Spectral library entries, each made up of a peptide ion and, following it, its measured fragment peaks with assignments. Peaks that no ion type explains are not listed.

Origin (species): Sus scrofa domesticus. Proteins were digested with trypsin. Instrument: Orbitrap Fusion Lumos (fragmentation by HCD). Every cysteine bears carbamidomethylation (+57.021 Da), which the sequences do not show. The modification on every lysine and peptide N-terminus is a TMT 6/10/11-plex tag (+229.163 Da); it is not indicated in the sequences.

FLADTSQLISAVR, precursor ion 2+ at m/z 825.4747
120.081	163	imm(F)
158.092	59	y1-17
175.119	261	y1
216.097	60	int(SQ)
230.170	999	intact tag
317.145	48	int(TSQ)
349.243	180	a1
377.239	304	b1
432.257	68	y4
462.328	67	a2
490.322	201	b2
561.360	69	b3
676.387	248	b4
777.434	88	b5
846.455	61	b6-18
864.466	105	b6
964.530	57	a7
974.561	314	y9
992.524	214	b7
1089.587	77	y10
1105.608	87	b8
1160.625	137	y11
1273.709	111	y12
Confidence: 99%